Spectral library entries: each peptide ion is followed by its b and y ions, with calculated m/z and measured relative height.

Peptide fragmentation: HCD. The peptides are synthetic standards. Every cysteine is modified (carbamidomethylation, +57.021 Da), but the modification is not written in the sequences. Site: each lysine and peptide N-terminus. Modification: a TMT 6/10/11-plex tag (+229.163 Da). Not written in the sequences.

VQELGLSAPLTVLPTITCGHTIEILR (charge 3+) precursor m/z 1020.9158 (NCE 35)
<peaks>
175.1190;50 "y1"
288.2030;20 "y2"
329.2386;40 "b1"
401.2871;40 "y3"
441.2638;10 "y7^2"
457.2972;40 "b2"
469.7745;190 "y8^2"
530.3297;30 "y4"
549.7899;10 "y9^2"
586.3398;90 "b3"
600.3137;30 "y10^2"
643.4138;20 "y5"
656.8557;30 "y11^2"
699.4238;130 "b4"
707.3796;20 "y12^2"
744.4614;50 "y6"
755.9059;150 "y13^2"
756.4453;240 "b5"
812.4480;50 "y14^2"
869.5294;180 "b6"
881.5203;40 "y7"
938.5418;220 "y8"
956.5614;250 "b7"
1027.5985;780 "b8"
1098.5724;110 "y9"
1124.6512;10 "b9"
1199.6201;200 "y10"
1237.7354;50 "b10"
1312.7042;70 "y11"
1338.7831;60 "b11"
1413.7518;70 "y12"
1437.8514;50 "b12"
1510.8046;1000 "y13"
1550.9355;70 "b13"
1623.8887;140 "y14"
1722.9572;30 "y15"
1824.0048;30 "y16"
</peaks>

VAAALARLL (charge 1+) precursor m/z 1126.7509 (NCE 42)
<peaks>
329.2386;540 "b1"
400.2757;690 "b2"
401.2871;40 "y3"
471.3128;940 "b3"
472.3242;30 "y4"
542.3500;1000 "b4"
585.4083;20 "y5"
655.4340;400 "b5"
726.4711;170 "b6"
727.4825;30 "y7"
882.5723;70 "b7"
</peaks>

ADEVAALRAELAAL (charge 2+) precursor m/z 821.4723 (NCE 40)
<peaks>
132.1019;110 "y1"
203.1390;120 "y2"
274.1761;40 "y3"
301.2073;310 "b1"
416.2343;900 "b2"
528.3060;210 "b8^2"
545.2769;600 "b3"
563.8245;80 "b9^2"
628.3458;490 "b10^2"
644.3453;460 "b4"
684.8879;170 "b11^2"
715.3824;760 "b5"
720.4064;270 "b12^2"
743.4410;90 "y7"
755.9250;140 "b13^2"
786.4195;1000 "b6"
856.5251;50 "y8"
899.5035;260 "b7"
998.5993;180 "y10"
1097.6677;230 "y11"
1226.7103;470 "y12"
1255.6843;50 "b10"
1341.7373;180 "y13"
</peaks>

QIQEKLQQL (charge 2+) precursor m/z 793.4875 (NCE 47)
<peaks>
132.1019;20 "y1"
358.2288;1000 "b1"
471.3128;290 "b2"
543.3396;90 "b5^2"
599.3714;260 "b3"
599.8817;20 "b6^2"
728.4140;260 "b4"
858.5610;40 "y5"
987.6036;20 "y6"
1115.6622;10 "y7"
</peaks>

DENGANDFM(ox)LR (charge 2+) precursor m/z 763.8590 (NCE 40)
<peaks>
175.1190;821 "y1"
288.2030;238 "y2"
345.1971;643 "b1"
474.2397;333 "b2"
582.3068;95 "y4"
588.2827;286 "b3"
645.3041;322 "b4"
697.3338;119 "y5"
716.3412;357 "b5"
830.3842;226 "b6"
945.4111;1000 "b7"
1092.4795;167 "b8"
</peaks>

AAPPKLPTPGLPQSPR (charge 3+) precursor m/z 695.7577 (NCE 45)
<peaks>
175.1190;150 "y1"
272.1717;220 "y2"
292.6612;10 "y5^2"
301.2073;1000 "b1"
359.2037;110 "y3"
372.2444;850 "b2"
426.2403;40 "y8^2"
462.3076;480 "b5^2"
469.2972;90 "b3"
487.2623;30 "y4"
518.8496;290 "b6^2"
567.3760;30 "b7^2"
584.3151;350 "y5"
617.8998;120 "b8^2"
694.9370;110 "b10^2"
697.3992;50 "y6"
751.4789;30 "b11^2"
754.4206;80 "y7"
808.9879;80 "y13^2"
851.4734;460 "y8"
857.5143;60 "y14^2"
923.6078;40 "b5"
952.5211;60 "y9"
1036.6919;30 "b6"
1049.5739;730 "y10"
1162.6578;180 "y11"
1519.9158;20 "y12"
1616.9685;40 "y13"
</peaks>

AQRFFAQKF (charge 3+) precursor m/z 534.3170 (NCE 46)
<peaks>
166.0863;478 "y1"
293.1871;304 "b3^2"
301.2073;1000 "b1"
429.2659;783 "b2"
475.7741;174 "b6^2"
523.3442;870 "y2"
585.3670;87 "b3"
650.8718;87 "y8^2"
651.4027;304 "y3"
722.4398;870 "y4"
732.4354;87 "b4"
869.5082;391 "y5"
879.5038;217 "b5"
950.5410;261 "b6"
1016.5767;130 "y6"
1078.5995;304 "b7"
</peaks>

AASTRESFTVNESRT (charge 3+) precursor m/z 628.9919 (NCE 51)
<peaks>
120.0655;110 "y1"
276.1666;140 "y2"
301.2073;950 "b1"
358.7163;160 "b5^2"
363.1987;780 "y3"
372.2444;1000 "b2"
423.2375;120 "b6^2"
459.2765;920 "b3"
466.7536;160 "b7^2"
492.2412;90 "y4"
540.2878;150 "b8^2"
560.3242;380 "b4"
590.8116;260 "b9^2"
606.2842;270 "y5"
640.3458;70 "b10^2"
663.3259;60 "y11^2"
697.3673;110 "b11^2"
705.3526;400 "y6"
806.4003;170 "y7"
953.4687;50 "y8"
1040.5007;80 "y9"
1169.5433;50 "y10"
</peaks>

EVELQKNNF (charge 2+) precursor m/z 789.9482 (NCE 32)
<peaks>
359.2128;800 "b1"
458.2812;500 "b2"
587.3238;900 "b3"
593.3658;450 "b6^2"
650.3873;550 "b7^2"
700.4079;550 "b4"
707.4088;1000 "b8^2"
751.4300;650 "y4"
828.4664;650 "b5"
879.4886;400 "y5"
992.5726;600 "y6"
1121.6152;600 "y7"
1220.6836;700 "y8"
</peaks>

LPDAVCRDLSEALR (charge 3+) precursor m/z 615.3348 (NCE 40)
<peaks>
175.1190;1000 "y1"
288.2030;60 "y2"
343.2543;810 "b1"
359.2401;340 "y3"
440.3070;20 "b2"
480.2671;20 "y8^2"
488.2827;70 "y4"
521.2892;20 "b7^2"
555.3340;810 "b3"
560.2824;30 "y9^2"
575.3148;230 "y5"
578.8027;80 "b8^2"
609.8166;10 "y10^2"
626.3711;480 "b4"
635.3448;20 "b9^2"
645.3351;350 "y11^2"
678.8608;50 "b10^2"
688.3988;350 "y6"
725.4395;180 "b5"
743.3821;230 "b11^2"
751.3750;100 "y13^2"
778.9006;50 "b12^2"
803.4258;240 "y7"
835.4427;60 "b13^2"
885.4702;40 "b6"
1485.7568;60 "b11"
</peaks>